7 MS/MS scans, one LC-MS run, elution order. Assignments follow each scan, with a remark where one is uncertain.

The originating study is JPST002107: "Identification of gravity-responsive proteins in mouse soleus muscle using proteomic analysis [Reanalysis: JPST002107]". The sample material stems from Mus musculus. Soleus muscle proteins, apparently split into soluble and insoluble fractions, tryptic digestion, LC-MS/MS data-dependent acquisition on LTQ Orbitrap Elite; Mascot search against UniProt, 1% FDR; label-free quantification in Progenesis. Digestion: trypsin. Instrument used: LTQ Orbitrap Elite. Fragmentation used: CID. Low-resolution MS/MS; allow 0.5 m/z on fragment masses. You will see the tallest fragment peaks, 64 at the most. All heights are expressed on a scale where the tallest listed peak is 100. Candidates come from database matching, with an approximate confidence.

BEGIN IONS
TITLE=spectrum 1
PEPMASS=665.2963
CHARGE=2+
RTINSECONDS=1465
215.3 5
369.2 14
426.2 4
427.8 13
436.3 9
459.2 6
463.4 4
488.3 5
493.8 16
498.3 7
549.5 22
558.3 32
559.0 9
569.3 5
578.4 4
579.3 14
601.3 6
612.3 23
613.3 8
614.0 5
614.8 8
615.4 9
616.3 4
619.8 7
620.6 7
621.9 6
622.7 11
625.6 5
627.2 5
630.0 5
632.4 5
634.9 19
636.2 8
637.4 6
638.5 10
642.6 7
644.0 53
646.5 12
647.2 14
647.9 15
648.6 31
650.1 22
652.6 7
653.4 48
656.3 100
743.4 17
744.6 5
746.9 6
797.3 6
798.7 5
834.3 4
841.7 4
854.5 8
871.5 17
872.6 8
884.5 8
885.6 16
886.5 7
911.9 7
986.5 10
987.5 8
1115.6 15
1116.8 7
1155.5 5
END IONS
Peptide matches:
1) TLEDQMNEH[Carbamidomethyl]R (confidence 70%)
Neutral mass: 1328.578 Da
Ions assigned: 215.3 b2, 369.2 y2, 436.3 y6++, 459.2 b4, 493.8 y7++, 498.3 y3, 549.5 y8-H2O++, 558.3 y8++, 569.3 b5-H2O, 612.3 y4, 613.3 y4 M+1, 614.8 y9++, 656.3 parent-H2O++, 743.4 y5, 854.5 y6-NH3, 871.5 y6, 872.6 y6 M+1, 986.5 y7, 987.5 y7 M+1, 1115.6 y8, 1116.8 y8 M+1, 1155.5 b9

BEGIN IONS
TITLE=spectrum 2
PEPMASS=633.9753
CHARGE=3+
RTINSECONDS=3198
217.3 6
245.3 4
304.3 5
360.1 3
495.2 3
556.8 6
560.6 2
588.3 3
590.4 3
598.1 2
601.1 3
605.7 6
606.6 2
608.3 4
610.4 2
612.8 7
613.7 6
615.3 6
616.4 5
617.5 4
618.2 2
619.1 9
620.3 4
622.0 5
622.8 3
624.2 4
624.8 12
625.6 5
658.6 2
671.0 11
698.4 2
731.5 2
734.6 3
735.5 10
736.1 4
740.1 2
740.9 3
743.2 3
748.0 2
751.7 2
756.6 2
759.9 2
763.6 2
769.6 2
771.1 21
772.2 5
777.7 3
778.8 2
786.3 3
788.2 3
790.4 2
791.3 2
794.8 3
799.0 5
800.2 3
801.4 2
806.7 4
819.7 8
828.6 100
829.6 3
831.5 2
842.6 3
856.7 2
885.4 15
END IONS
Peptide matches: unknown
Neutral mass: 1898.904 Da

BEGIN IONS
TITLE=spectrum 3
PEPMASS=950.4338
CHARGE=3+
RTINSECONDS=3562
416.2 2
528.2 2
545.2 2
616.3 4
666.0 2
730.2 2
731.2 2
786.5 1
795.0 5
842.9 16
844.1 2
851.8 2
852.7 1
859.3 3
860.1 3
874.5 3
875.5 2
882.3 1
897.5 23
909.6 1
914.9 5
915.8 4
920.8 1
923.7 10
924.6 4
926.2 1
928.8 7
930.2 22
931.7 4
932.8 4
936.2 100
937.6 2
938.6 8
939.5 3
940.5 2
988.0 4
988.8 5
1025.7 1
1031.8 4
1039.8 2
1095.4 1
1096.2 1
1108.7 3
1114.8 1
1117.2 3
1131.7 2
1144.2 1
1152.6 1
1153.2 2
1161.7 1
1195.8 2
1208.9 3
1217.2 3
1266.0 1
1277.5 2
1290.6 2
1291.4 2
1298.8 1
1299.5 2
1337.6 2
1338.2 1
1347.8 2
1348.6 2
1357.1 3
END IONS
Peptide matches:
1) HDC[Carbamidomethyl]DLLREQYEEEMEAK[Carbamidomethyl]AELQR (confidence 45%)
2) HDC[Carbamidomethyl]DLLREQYEEEME[Carbamidomethyl]AKAELQR (confidence 15%)
3) HDC[Carbamidomethyl]DLLREQYEEEM[Carbamidomethyl]EAKAELQR (confidence 10%)
Neutral mass: 2848.280 Da
Ions assigned, assuming the first: 616.3 y5, 730.2 b11++, 795.0 b12++, 859.3 b13++

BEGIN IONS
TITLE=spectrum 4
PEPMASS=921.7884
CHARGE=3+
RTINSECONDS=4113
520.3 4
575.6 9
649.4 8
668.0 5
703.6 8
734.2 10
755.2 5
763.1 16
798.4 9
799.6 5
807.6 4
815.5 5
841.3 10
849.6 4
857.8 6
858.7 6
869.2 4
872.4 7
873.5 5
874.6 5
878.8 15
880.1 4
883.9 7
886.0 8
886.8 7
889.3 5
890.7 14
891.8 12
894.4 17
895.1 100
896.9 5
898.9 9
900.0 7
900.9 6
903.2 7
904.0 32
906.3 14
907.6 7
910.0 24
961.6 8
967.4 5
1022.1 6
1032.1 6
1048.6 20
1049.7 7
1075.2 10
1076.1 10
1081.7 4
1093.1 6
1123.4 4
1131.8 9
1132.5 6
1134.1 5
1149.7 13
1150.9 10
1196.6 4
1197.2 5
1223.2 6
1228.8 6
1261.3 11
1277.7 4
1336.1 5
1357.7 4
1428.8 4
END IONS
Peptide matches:
1) ELEEISERLEEAGGATSAQIEMNKK via the M+1 peak (confidence 85%)
Elemental formula: C114H192N32O45S | Theoretical neutral mass: 2761.3440 Da | Neutral mass: 2762.343 Da (M+1 peak)
Ions assigned: 520.3 y4, 575.6 y10++, 649.4 y5, 668.0 y13++, 703.6 y14++, 763.1 b14-H2O++, 807.6 b15++, 878.8 y24+++, 890.7 y7, 961.6 y8, 1048.6 y9, 1049.7 y9 M+1, 1075.2 y20++, 1081.7 b9-H2O, 1131.8 y21++, 1149.7 y10, 1228.8 b10, 1277.7 y12, 1357.7 b11, 1428.8 b12

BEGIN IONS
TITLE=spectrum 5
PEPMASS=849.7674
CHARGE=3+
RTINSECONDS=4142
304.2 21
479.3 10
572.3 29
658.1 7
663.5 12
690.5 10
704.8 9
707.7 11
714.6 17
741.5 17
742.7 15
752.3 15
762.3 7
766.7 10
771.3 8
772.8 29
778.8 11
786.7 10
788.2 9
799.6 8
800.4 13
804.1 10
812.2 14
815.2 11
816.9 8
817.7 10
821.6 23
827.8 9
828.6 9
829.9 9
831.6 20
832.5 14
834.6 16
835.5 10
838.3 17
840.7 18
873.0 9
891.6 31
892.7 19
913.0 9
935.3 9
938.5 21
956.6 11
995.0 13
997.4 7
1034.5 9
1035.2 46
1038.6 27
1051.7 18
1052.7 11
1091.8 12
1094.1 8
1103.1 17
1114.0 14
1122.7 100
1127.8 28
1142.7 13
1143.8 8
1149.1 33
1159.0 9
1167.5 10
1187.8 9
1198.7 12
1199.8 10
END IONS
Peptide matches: no reliable match
Neutral mass: 2546.280 Da

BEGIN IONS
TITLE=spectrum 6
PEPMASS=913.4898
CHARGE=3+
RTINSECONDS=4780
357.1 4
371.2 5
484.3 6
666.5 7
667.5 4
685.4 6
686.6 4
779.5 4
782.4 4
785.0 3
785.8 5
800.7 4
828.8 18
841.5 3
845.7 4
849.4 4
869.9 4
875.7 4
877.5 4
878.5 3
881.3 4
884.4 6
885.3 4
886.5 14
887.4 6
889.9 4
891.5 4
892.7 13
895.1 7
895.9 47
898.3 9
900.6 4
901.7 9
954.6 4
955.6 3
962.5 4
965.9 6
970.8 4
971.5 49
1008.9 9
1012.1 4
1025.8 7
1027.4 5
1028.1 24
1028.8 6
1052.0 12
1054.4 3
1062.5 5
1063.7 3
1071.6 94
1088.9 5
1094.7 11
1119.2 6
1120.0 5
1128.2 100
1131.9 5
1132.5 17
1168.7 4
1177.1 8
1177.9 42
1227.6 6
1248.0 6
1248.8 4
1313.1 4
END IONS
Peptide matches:
1) IGDVVLSIDGISAQGMTHLEAQN[Deamidated]KIK (confidence 50%)
2) IGDVVLSIDGISAQGMTHLEAQ[Deamidated]NKIK (confidence 35%)
3) IGDVVLSIDGISAQ[Deamidated]GMTHLEAQNKIK (confidence 10%)
Organism: Mus musculus | Neutral mass: 2737.448 Da
Ions assigned, assuming the first: 484.3 b5, 666.5 b7-H2O, 667.5 b7-H2O M+1, 828.8 y15++, 898.3 b18++, 954.6 b19++, 971.5 y18++, 1028.1 y19++, 1071.6 y20++, 1128.2 y21++, 1177.9 y22++, 1313.1 y25++

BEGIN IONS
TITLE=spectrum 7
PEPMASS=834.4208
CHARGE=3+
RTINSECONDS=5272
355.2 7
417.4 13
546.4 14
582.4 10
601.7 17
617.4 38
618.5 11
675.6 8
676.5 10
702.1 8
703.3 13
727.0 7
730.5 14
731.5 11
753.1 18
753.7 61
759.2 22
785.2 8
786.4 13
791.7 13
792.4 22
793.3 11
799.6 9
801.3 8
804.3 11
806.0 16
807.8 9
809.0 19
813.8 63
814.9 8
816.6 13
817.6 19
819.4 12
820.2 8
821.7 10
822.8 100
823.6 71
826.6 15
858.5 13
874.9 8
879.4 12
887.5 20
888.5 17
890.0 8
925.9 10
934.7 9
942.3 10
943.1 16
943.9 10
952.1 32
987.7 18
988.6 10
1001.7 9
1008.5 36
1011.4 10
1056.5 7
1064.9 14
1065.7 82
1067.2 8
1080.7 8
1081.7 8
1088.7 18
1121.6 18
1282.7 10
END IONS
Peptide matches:
1) ENKNLQ[Deamidated]QEISDLTEQIAEGGKR (confidence 60%)
2) ENKNLQQ[Deamidated]EISDLTEQIAEGGKR (confidence 30%)
Neutral mass: 2500.241 Da
Ions assigned, assuming the first: 355.2 b3-NH3, 417.4 y4, 546.4 y5, 582.4 b5-NH3, 601.7 y11++, 617.4 y6, 618.5 y6 M+1, 730.5 y7, 753.7 y20+++, 759.2 y14++, 791.7 y21+++, 822.8 b14++, 858.5 y8, 887.5 y16++, 943.1 b16++ or y17-H2O++, 952.1 y17++, 987.7 y9, 988.6 y9 M+1, 1008.5 y18++, 1056.5 y19-H2O++, 1065.7 y19++, 1080.7 b9-H2O, 1088.7 y10, 1282.7 b11-H2O